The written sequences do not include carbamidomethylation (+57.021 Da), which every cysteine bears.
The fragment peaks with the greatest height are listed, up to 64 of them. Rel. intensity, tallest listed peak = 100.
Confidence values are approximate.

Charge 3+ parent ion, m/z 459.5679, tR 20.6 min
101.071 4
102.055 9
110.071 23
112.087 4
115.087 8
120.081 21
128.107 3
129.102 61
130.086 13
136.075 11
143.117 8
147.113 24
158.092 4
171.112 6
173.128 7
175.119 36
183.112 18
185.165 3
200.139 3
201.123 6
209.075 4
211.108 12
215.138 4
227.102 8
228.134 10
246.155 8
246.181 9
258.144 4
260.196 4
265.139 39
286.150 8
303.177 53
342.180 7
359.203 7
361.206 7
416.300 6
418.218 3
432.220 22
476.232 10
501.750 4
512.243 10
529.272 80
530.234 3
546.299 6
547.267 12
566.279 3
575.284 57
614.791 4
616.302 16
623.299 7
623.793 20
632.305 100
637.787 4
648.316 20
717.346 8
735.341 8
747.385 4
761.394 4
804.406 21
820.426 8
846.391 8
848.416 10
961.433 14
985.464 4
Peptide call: LNFRETSPEQR
Estimated confidence: 0.99
Other possibilities: none
PTMs: none; Monoisotopic mass: 1375.6844 Da; Bonds covered: 10 of 10; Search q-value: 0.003; Protein: Desmin (DES, P17661); Location: 426-436; Species: Homo sapiens; Neutral mass: 1375.682 Da; Cleavage: one end was not made by the enzyme; Order not fixed by the main ion series: none
Assigned peaks:
101.071,imm. Q
102.055,imm. E
112.087,imm. R-NH3
120.081,imm. F
158.092,y1-NH3
175.119,y1
200.139,a2
211.108,b2-NH3
227.102,internal PE
228.134,b2
265.139,y4 2+
286.150,y2-NH3
303.177,y2
418.218,internal NFR
432.220,y3
501.750,y8 2+
512.243,y4-NH3
529.272,y4
566.279,y9-H2O 2+
575.284,y9 2+
616.302,y5
623.299,y10-H2O 2+
623.793,y10-NH3 2+
632.305,y10 2+
717.346,y6
761.394,b6
820.426,a7
846.391,y7
848.416,b7
985.464,y8-NH3

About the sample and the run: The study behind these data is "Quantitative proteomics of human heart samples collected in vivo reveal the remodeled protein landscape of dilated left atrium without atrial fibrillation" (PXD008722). Sample: Homo sapiens. Recorded for this sample: material: right atrium biopsy; clinical group: mitral valve regurgitation; fraction: 2. Digested with trypsin. The instrument in this experiment was Q Exactive; ions were fragmented by HCD.